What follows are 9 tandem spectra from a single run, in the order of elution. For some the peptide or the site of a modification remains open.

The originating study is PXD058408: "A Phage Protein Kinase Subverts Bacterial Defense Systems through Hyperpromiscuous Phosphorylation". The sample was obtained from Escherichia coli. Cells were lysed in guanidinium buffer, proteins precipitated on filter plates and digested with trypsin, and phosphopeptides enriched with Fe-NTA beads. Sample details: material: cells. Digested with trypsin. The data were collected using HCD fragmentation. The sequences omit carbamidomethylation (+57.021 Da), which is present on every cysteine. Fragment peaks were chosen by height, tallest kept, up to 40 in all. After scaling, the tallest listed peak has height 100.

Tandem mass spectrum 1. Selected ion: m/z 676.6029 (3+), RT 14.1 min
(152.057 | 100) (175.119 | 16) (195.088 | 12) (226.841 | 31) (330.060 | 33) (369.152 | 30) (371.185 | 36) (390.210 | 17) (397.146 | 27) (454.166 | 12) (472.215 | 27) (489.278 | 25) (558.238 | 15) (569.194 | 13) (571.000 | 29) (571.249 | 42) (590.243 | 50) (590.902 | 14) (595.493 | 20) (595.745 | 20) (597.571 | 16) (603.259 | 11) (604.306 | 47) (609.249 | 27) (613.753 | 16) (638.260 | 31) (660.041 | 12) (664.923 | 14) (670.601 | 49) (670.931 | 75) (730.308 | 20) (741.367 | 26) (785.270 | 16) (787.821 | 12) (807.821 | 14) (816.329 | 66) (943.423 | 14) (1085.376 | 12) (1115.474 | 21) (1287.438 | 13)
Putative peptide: no reliable match

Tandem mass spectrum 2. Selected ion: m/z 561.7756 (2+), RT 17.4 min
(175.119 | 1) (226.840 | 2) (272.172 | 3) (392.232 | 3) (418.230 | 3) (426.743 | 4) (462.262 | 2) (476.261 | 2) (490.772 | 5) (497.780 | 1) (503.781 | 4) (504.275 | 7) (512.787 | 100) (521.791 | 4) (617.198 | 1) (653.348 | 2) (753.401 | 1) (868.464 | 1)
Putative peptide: unassigned

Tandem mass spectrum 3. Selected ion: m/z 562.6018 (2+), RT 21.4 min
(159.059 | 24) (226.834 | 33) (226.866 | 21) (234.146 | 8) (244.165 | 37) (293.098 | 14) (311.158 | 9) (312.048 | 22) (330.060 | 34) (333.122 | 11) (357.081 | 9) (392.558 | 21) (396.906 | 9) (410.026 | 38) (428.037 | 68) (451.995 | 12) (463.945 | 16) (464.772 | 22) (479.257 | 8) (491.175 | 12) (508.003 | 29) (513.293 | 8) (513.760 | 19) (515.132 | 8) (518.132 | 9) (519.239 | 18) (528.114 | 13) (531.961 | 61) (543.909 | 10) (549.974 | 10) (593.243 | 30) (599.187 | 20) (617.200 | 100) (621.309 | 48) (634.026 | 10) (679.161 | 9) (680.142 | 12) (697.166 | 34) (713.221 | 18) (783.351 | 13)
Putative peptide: unidentified

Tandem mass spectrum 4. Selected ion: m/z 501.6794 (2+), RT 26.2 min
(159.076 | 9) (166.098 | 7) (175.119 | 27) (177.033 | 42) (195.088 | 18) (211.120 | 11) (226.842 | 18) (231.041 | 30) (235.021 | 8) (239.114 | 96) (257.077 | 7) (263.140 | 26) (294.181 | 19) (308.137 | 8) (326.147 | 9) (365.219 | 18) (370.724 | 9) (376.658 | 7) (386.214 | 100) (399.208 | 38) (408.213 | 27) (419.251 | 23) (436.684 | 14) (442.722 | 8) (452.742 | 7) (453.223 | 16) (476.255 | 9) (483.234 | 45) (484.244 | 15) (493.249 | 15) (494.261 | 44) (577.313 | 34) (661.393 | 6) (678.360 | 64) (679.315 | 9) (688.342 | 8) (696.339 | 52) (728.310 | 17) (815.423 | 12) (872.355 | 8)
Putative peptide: unknown

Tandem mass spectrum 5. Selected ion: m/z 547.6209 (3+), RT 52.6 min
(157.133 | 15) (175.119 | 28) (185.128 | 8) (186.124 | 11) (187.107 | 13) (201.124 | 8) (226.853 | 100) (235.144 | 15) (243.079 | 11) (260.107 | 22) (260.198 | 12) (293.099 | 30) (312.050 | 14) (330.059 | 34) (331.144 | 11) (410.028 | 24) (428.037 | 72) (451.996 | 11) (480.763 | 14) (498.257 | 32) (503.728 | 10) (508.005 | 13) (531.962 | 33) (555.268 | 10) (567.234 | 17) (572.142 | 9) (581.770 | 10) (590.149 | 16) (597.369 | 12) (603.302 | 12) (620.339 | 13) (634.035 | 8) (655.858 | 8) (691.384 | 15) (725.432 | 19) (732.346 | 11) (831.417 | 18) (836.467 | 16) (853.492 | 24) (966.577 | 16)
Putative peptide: SDAQKLTKIGCYTR
Assignment confidence: 40%
Next best: other, probability 60%
Fragment assignments:
175.119	y1
620.339	y10²⁺

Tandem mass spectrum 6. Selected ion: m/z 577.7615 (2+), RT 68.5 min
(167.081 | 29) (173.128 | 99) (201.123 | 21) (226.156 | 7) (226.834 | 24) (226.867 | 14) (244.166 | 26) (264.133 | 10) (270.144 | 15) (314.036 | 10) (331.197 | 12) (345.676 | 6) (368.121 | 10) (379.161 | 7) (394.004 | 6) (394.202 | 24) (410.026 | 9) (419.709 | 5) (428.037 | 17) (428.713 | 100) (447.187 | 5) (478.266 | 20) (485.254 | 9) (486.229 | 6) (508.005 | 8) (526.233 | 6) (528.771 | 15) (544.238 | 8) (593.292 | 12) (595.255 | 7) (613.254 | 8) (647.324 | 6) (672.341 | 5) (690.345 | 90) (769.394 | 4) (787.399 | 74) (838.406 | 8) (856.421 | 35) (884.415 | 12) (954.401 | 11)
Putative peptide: SLS(+79.97)PCRAQR
Assignment confidence: 75%
Next best: other, probability 25%
Fragment assignments:
428.713	y7-H3PO4²⁺
173.128	a2
690.345	y5
787.399	y6
856.421	y7-H3PO4
394.202	y6²⁺
201.123	b2
270.144	b3-H3PO4
528.771	prec-H3PO4²⁺
954.401	y7
368.121	b3
485.254	y8-H3PO4²⁺
345.676	y5²⁺

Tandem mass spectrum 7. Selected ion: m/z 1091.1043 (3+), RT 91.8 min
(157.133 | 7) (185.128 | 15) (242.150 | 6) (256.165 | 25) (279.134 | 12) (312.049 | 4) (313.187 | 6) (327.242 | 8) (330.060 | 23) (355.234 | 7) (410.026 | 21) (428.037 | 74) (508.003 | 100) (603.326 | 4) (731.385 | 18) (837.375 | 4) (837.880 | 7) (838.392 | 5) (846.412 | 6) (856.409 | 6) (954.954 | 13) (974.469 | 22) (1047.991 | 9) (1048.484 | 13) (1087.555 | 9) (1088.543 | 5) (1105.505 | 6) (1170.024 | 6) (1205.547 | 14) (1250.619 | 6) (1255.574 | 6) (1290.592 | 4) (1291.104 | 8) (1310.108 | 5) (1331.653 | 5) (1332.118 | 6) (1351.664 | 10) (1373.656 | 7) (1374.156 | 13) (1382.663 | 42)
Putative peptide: unknown

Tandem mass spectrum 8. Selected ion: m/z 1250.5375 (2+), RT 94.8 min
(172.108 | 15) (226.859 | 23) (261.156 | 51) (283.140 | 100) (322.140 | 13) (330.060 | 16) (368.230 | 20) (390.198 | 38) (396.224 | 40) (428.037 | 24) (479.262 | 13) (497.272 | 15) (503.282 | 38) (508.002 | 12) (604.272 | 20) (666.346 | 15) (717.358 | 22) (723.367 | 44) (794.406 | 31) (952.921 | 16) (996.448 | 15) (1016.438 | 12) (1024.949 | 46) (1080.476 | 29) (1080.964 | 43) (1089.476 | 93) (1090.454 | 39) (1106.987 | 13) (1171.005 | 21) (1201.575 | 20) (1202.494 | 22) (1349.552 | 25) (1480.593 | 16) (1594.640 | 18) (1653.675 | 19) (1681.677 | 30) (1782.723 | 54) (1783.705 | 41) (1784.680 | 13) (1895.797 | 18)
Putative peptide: no peptide assigned

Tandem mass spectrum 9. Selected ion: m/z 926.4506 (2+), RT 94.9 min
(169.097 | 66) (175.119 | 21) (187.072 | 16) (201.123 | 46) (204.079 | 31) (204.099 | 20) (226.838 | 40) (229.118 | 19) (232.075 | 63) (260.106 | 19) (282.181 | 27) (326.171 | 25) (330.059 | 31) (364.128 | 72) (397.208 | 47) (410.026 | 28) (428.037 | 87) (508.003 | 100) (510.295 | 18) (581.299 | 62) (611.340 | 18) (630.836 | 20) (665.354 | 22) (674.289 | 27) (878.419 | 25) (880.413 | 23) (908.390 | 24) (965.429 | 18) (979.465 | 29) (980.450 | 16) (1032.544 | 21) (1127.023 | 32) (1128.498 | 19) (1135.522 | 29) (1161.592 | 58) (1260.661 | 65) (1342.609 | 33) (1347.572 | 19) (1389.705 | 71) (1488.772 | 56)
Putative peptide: IFDYALEQAGNPDRSR
Assignment confidence: 50%
Next best: other, probability 50%
Fragment assignments:
175.119	y1